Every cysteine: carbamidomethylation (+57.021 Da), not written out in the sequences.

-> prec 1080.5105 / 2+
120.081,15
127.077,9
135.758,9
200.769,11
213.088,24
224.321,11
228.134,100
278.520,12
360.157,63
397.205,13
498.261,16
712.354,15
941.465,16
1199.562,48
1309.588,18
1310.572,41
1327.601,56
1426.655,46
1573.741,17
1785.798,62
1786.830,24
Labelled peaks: 120.081 is immonium F, 213.088 is int. PD, 228.134 is b(2), 360.157 is int. FPD, 397.205 is y(3), 498.261 is y(4), 712.354 is y(6), 941.465 is y(8), 1199.562 is y(10), 1309.588 is y(11)-H2O, 1310.572 is y(11)-NH3, 1327.601 is y(11), 1426.655 is y(12), 1573.741 is y(13), 1785.798 is y(15)
Proposed peptide: INFPDFVQEETQDVTSYK
Confidence: firm, 99%
Modified residues: none
Formula: C97H142N22O34
Intensity explained: 88%
Cleavages seen: 10 of 17
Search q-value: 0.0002
Protein: Protein-lysine N-methyltransferase EEF2KMT-like isoform X1 (LOC113491679, A0A7E5V8E8)
Measured neutral mass: 2159.006 Da
Stretches of unproven order: I1-N2, P4-D5, T11-Q12, D13-V14, S16-K18

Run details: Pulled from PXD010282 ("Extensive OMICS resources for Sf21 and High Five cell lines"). The study's record names Spodoptera frugiperda and Trichoplusia ni. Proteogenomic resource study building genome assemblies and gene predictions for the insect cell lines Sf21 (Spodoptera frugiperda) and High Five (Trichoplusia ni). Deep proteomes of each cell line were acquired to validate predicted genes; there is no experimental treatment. Experimental condition: strain: High Five; material: cells; extract: tryptic peptides, high pH reversed-phase prefractionated; method: MaxQuant Andromeda peak list, HCD FTMS. Enzymatic digestion was performed using trypsin. Processing: isotope clusters collapsed and converted to charge 1; other peaks left as measured.